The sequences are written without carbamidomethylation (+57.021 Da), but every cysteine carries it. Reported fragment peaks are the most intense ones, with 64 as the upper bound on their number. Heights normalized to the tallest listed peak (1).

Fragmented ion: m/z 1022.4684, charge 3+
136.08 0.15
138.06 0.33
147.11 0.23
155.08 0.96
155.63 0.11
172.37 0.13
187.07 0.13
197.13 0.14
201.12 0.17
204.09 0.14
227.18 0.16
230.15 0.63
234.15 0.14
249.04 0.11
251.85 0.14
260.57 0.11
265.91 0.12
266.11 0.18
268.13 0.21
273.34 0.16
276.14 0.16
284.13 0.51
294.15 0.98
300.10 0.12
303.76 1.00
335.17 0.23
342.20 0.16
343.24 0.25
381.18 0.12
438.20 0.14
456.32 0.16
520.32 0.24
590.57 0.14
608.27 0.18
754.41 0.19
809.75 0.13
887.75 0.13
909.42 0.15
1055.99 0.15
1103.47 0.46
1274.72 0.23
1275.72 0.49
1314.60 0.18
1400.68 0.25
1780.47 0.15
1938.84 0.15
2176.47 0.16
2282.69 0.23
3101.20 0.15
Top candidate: GPEGPP[Oxidation]GPP[Oxidation]GP[Oxidation]P[Oxidation]GRPEMDECEILDIIM[Oxidation]K
Match confidence: 15%
Competing matches: GPEGPP[Oxidation]GP[Oxidation]P[Oxidation]GPP[Oxidation]GRPEMDECEILDIIM[Oxidation]K, probability 15%
Precursor neutral mass: 3064.383 Da
Labelled peaks (first sequence): [(147.11, "y1"), (155.08, "b2"), (230.15, "y2-CH4SO"), (266.11, "b3-H2O"), (268.13, "int GPP[Oxidation]"), (276.14, "y2-H2O"), (284.13, "b3"), (294.15, "y2"), (342.20, "int ILD"), (343.24, "y3-CH4SO"), (381.18, "int PEGP"), (438.20, "b5"), (456.32, "y4-CH4SO"), (520.32, "y4"), (608.27, "b7"), (1314.60, "b14")]

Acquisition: The sample analysed here came from Equus caballus. Sample details: material: dental pulp of cheek tooth; extract: guanidine hydrochloride extract. Enzyme used for proteolysis: trypsin. Mass spectrometer used: Q Exactive HF.